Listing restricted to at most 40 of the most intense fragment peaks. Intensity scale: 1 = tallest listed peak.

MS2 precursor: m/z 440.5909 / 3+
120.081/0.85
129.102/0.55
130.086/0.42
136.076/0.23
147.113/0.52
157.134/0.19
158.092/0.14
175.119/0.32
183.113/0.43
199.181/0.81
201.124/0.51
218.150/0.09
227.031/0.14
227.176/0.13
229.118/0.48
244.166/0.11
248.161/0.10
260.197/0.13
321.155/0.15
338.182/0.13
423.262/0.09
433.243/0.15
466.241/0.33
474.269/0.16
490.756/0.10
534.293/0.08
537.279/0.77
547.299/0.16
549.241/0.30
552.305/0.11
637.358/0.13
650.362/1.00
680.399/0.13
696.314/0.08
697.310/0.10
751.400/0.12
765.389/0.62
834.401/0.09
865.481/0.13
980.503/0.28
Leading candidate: IILDGQKEYLK
Match probability: 0.99
Close rivals: none
Elemental formula: C61H102N14O18 | Calculated mass: 1318.7497 Da | Mass error: +0.9 ppm | Intensity explained: 35% | Bond coverage: 8 of 10 | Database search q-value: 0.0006
Fragment assignments: 199.181 [a2]; 129.102 [y1-18]; 147.113 [y1]; 130.086 [y1-17]; 980.503 [y8]; 136.076 [Y immonium]; 547.299 [y9^2]; 433.243 [y7^2]; 227.176 [b2]; 680.399 [y5]; 865.481 [y7]; 260.197 [y2]; 552.305 [y4]; 490.756 [y8^2]; 423.262 [y3]; 534.293 [y4-18]

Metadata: Experimental condition: organism: Clostridium kluyveri-dominated enrichment culture; material: cell pellet; medium: mineral medium. Cleaved with trypsin. Mass spectrometer: Q Exactive. Fragmentation method: HCD.